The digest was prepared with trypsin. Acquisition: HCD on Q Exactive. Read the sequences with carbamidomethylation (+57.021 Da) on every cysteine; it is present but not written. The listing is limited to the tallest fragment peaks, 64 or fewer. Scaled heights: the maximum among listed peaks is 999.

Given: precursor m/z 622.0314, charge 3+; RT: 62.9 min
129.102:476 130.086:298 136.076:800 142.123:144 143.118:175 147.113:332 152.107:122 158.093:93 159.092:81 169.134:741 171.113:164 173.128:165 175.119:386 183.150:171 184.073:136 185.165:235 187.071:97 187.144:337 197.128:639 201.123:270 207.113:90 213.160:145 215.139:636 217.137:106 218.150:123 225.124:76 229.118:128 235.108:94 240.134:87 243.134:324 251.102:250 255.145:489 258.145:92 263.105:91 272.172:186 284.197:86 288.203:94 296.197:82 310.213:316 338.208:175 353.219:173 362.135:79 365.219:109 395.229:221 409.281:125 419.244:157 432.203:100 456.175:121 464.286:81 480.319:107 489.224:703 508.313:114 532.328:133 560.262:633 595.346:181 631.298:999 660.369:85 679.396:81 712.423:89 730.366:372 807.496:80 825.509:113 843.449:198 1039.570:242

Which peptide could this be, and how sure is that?
1. ELLGLSLVPVLVAAGCPR, probability 0.99

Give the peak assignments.
int(LG-CO) at 143.118 | y1-NH3 at 158.093 | int(VP-CO) at 169.134 | int(LG) at 171.113 | int(LS-CO) at 173.128 | y1 at 175.119 | int(LV-CO) at 185.165 | int(VP) at 197.128 | int(LS) at 201.123 | int(LV) at 213.160 | a2 at 215.139 | b2-H2O at 225.124 | int(GLS-H2O) at 240.134 | b2 at 243.134 | y2-NH3 at 255.145 | int(GLS) at 258.145 | y2 at 272.172 | int(LLG) at 284.197 | int(VPV) at 296.197 | int(LVP) at 310.213 | b3-H2O at 338.208 | b4-H2O at 395.229 | int(LVPV) at 409.281 | y3 at 432.203 | int(PVLVA) at 480.319 | y4 at 489.224 | b5-H2O at 508.313 | y5 at 560.262 | b6-H2O at 595.346 | y6 at 631.298 | y7 at 730.366 | b8-H2O at 807.496 | b8 at 825.509 | y8 at 843.449 | y10 at 1039.570

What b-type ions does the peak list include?
b2 and b8.

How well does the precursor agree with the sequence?
The m/z should be 622.0290 in theory, so the error is +3.8 ppm.